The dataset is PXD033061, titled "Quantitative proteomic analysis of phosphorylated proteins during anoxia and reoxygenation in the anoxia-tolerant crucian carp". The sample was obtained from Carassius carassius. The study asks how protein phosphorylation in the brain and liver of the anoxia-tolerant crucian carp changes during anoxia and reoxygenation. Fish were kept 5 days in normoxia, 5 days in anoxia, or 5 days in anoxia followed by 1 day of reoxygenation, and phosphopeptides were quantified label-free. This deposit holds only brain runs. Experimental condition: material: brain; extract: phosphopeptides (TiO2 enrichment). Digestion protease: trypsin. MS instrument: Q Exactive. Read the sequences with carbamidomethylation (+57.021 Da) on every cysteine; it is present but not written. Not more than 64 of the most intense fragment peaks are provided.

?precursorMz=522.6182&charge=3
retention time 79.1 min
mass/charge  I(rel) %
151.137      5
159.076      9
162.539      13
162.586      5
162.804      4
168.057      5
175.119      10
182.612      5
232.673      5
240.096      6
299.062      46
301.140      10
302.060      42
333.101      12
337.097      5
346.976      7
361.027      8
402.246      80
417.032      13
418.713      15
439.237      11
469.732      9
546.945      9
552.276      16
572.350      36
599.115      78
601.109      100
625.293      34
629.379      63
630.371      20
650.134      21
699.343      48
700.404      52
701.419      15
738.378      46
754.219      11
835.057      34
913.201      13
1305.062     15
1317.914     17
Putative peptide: DATSHLIQAGGLGGLR
P(correct): 90%
Elemental formula: C66H112N22O22
Theoretical neutral mass: 1564.8322 Da
Share of listed intensity explained: 35%
Backbone bonds with an ion: 7 of 15
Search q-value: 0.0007
Peak annotations: y4 at 402.246; y7 at 629.379; y8 at 700.404; b7 at 738.378; y6 at 572.350; b6 at 625.293; y1 at 175.119; a2 at 159.076